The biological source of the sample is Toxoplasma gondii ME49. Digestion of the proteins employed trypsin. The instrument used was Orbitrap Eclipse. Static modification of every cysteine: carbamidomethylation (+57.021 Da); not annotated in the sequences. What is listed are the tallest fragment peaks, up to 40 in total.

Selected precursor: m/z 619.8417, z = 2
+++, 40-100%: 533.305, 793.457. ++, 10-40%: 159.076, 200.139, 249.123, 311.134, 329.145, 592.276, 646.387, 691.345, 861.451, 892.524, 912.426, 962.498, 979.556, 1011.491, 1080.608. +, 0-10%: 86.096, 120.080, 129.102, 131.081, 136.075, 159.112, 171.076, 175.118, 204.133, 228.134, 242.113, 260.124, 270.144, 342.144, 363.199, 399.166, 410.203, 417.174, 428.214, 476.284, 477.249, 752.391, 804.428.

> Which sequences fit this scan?
SATSVFLGLSTR
Confidence in the match: 99%

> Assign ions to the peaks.
y1 175.12
y3 363.20
y4 476.28
y5 533.31
y6 646.39
y7 793.46
y8 892.52
y9 979.56
y10 1080.61
b2 159.08
b3 260.12
b3-H2O 242.11
b4-H2O 329.15
b5-H2O 428.21
a2 131.08
immonium L/I 86.10
immonium F 120.08

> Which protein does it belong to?
Transmembrane protein (TGME49_293430, A0A125YHH8), residues 256 to 267.